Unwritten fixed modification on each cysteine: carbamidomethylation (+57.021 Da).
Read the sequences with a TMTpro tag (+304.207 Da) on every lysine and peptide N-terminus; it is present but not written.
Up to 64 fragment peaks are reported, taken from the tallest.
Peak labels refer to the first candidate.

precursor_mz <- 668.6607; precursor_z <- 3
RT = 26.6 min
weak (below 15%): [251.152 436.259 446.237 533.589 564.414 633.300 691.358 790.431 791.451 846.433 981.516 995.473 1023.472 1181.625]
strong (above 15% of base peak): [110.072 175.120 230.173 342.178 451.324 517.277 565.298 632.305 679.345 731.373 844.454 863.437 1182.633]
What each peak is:
- immonium H, 110.07
- y1, 175.12
- internal HL, 251.15
- y3-NH3, 342.18
- b1, 436.26
- y4, 446.24
- y5, 517.28
- b2, 565.30
- y6, 632.31
- b3, 679.35
- y7, 731.37
- y8, 844.45
- b5, 863.44
- y9, 981.52
- a6, 995.47
- b6, 1023.47
ID: MENPSCHLVDASPSR, probability 0.99
Modified residues: only the fixed ones; Theoretical neutral mass: 2002.9525 Da; Protein match: UMP-CMP kinase 2, mitochondrial (Cmpk2, Q3U5Q7); Location: 417-431; Neutral mass: 2002.960 Da

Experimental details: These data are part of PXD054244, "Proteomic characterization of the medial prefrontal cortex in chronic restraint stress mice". The sample under study is from Mus musculus. The sample: material: medial prefrontal cortex. enzyme=trypsin. The instrument was Orbitrap Fusion Lumos.